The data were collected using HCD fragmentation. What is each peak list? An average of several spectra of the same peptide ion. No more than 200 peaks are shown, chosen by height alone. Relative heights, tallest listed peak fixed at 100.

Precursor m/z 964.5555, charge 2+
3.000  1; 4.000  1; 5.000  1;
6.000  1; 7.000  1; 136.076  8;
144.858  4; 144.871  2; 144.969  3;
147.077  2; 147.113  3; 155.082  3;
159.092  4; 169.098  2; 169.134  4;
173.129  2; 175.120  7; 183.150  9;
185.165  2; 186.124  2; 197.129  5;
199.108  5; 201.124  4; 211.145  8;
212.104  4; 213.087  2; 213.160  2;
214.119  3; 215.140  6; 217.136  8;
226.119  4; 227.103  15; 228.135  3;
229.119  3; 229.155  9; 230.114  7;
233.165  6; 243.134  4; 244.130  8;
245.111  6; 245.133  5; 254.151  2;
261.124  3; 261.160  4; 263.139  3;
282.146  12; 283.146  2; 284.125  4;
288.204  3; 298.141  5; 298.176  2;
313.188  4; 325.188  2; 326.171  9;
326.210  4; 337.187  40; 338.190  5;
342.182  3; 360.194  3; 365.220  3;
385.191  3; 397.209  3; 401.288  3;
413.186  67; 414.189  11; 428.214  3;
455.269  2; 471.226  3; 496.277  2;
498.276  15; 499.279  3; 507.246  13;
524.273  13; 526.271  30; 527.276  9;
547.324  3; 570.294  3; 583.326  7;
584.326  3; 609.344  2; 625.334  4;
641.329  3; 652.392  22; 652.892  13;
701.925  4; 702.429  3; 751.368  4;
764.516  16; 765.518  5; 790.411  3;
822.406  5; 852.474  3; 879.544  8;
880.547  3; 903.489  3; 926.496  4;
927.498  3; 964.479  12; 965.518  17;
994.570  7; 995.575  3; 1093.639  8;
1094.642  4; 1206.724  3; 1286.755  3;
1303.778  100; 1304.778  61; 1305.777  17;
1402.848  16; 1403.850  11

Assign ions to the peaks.
mz,ion
175.120,y(1)
288.204,y(2)
401.288,y(3)
764.516,y(6)
879.544,y(7)
994.570,y(8)
1093.639,y(9)
547.324,y(9)(2+)
1206.724,y(10)
1303.778,y(11)
652.392,y(11)(2+)
1402.848,y(12)
701.925,y(12)(2+)
282.146,b(3)
413.186,b(4)
526.271,b(5)
625.334,b(6)
1286.755,y(11)-NH3
155.082,a(2)
254.151,a(3)
385.191,a(4)
498.276,a(5)
169.134,VP-CO internal
183.150,PI-CO internal
185.165,IV-CO internal
197.129,VP internal
211.145,PI internal
213.160,IV internal
217.136,MI-CO internal
245.133,MI internal
283.146,b(3)+i
414.189,b(4)+i
499.279,a(5)+i
527.276,b(5)+i
652.892,y(11)(2+)+i
702.429,y(12)(2+)+i
765.518,y(6)+i
880.547,y(7)+i
995.575,y(8)+i
1094.642,y(9)+i
1304.778,y(11)+i
1305.777,y(11)+2i
1403.850,y(12)+i

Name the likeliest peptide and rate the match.
- E[Glu->pyro-Glu]AVMIVPIVDDHLILIR: almost certain, 99%